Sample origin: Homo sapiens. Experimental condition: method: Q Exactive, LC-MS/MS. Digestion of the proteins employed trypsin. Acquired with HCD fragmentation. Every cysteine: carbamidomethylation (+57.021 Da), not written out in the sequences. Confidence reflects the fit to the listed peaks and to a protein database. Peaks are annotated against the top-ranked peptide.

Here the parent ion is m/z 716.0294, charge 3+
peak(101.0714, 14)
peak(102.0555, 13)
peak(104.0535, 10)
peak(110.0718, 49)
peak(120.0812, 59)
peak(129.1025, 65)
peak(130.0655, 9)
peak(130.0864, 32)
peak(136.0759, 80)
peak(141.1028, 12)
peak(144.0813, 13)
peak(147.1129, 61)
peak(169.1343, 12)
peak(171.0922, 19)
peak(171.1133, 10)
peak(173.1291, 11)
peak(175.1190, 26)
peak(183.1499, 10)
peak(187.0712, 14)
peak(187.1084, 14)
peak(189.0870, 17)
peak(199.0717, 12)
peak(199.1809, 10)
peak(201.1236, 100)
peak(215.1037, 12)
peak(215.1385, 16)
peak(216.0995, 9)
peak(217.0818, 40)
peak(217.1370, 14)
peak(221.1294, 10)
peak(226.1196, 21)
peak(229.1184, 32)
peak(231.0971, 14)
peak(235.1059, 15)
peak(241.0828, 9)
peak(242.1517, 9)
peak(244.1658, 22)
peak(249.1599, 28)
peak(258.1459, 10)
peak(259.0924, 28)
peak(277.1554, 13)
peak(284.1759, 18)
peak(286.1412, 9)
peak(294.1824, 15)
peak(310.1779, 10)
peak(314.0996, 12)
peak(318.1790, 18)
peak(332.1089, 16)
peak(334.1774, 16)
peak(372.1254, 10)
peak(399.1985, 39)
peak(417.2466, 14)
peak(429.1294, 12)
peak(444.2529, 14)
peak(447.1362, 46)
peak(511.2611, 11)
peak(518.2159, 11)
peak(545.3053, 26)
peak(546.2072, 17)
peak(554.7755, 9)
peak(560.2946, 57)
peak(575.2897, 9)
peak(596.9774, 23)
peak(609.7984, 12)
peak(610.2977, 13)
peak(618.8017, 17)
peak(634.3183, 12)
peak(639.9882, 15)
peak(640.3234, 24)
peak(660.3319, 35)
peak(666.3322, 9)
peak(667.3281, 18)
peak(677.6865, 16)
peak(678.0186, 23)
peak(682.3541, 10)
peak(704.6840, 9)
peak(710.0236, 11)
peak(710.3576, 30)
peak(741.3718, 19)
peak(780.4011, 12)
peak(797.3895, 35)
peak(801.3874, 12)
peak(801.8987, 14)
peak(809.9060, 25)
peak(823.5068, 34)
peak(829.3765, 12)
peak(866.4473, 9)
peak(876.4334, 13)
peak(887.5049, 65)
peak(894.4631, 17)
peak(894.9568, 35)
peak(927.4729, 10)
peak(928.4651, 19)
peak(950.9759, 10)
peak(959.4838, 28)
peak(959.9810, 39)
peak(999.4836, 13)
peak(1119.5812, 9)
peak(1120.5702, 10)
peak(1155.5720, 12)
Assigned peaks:
y1 +R	175.1190
y4 +LQE	545.3053
y5 +D	660.3319
y6 +H	797.3895
y6^2+	399.1985
y12^2+	741.3718
y13^2+ +H	809.9060
y14^2+ +L	866.4473
y15^2+ +G	894.9568
y15^3+	596.9774
y16^2+ +E	959.4838
y16^3+	639.9882
y17^3+ +L	677.6865
b2 +DL	229.1184
b9^2+	511.2611
b10^2+ +Q	575.2897
b11^2+ +S	618.8017
b14^2+ +LHD	801.3874
y9-17^2+	554.7755
y16-17^2+	950.9759
b11-18^2+	609.7984
a2	201.1236
p-18^3+	710.0236
p-17^3+	710.3576
Imm-Q	101.0714
Imm-E	102.0555
Imm-H	110.0718
b11-18^2+ iso1	610.2977
y16^3+ iso1	640.3234
y17^3+ iso1	678.0186
y16^2+ iso1	959.9810
Leading candidate: DLEGLHRAEQSLHDLQER [secure, 99%]
Mods: none | Chemical formula: C89H144N30O32 | Calculated mass: 2145.0563 Da | Precursor error: +4.7 ppm | Intensity explained: 36% | Cleavages seen: 13 of 17 | From protein: Stromal interaction molecule 1 (STIM1, Q13586) | Position in protein: 247-264 | Taxon: Homo sapiens | Precursor neutral mass: 2145.066 Da | Order not shown by the fragments: R7-E9, L15-E17